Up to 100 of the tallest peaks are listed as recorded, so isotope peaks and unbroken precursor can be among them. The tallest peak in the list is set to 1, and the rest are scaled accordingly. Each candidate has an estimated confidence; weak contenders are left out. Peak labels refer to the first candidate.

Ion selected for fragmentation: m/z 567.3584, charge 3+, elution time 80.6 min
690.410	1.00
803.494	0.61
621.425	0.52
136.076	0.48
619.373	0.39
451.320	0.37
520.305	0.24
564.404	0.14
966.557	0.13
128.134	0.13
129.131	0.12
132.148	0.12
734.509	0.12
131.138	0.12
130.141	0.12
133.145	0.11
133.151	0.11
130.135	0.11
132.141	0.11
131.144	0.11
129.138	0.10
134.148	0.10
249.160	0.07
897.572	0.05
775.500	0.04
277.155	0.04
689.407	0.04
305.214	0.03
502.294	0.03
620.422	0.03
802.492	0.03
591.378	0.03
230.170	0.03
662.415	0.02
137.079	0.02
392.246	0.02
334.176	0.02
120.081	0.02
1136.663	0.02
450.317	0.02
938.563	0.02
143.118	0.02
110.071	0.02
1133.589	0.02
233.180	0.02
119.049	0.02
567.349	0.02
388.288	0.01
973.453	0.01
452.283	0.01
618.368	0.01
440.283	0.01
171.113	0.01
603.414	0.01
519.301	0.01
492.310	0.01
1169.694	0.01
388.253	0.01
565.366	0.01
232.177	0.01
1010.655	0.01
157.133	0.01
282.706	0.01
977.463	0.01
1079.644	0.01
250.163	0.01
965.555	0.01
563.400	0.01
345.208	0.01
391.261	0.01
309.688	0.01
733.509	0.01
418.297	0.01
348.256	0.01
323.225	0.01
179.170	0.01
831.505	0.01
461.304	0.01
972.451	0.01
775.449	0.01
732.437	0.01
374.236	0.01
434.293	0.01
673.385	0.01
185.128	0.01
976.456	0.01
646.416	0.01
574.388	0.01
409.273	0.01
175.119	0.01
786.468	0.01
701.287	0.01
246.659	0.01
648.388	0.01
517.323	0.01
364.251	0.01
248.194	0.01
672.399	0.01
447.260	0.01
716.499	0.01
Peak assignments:
| m/z | ion |
|---|---|
| 451.32 | y1 +K[TMTpro] |
| 564.40 | y2 +I |
| 282.71 | y2++ |
| 621.43 | y3 +G |
| 734.51 | y4 +L |
| 897.57 | y5 +Y |
| 1010.66 | y6 +I |
| 392.25 | b1 +[TMTpro]-S |
| 520.31 | b2 +Q |
| 619.37 | b3 +V |
| 690.41 | b4 +A |
| 803.49 | b5 +I |
| 966.56 | b6 +Y |
| 1079.64 | b7 +L |
| 1136.66 | b8 +G |
| 434.29 | y1-NH3 |
| 603.41 | y3-H2O |
| 716.50 | y4-H2O |
| 502.29 | b2-H2O |
| 672.40 | b4-H2O |
| 673.39 | b4-NH3 |
| 786.47 | b5-NH3 |
| 364.25 | a1 |
| 492.31 | a2 |
| 591.38 | a3 |
| 662.42 | a4 |
| 775.50 | a5 |
| 938.56 | a6 |
| 143.12 | internal-VA-CO |
| 157.13 | internal-AI-CO |
| 171.11 | internal-VA |
| 185.13 | internal-AI |
| 249.16 | internal-IY-CO |
| 277.16 | internal-IY |
| 334.18 | internal-YLG |
| 447.26 | internal-VAIY |
| 136.08 | Y immonium |
| 305.21 | tag ion |
| 128.13 | reporter |
| 129.13 | reporter |
| 129.14 | reporter |
| 130.14 | reporter |
| 130.14 | reporter |
| 131.14 | reporter |
| 131.14 | reporter |
| 132.14 | reporter |
| 132.15 | reporter |
| 133.15 | reporter |
| 133.15 | reporter |
| 134.15 | reporter |
| 137.08 | Y immonium isotope |
| 250.16 | internal-IY-CO isotope |
Proposed sequence: [TMTpro]-SQVAIYLGIK[TMTpro]
How sure: 99%
Explained intensity: 93% | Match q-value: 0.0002 | Organism: Rattus norvegicus | Precursor neutral mass: 1699.053 Da

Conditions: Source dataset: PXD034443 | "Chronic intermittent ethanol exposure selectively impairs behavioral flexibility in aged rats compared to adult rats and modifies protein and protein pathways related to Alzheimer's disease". The biological material was derived from Rattus norvegicus. Recorded for this sample: material: hippocampus; time: aged (70 weeks old at start); tmt mix: ethanol gavage and water gavage rats; fraction: 21. Digestion of the proteins employed trypsin. Instrument for these spectra: Q Exactive HF.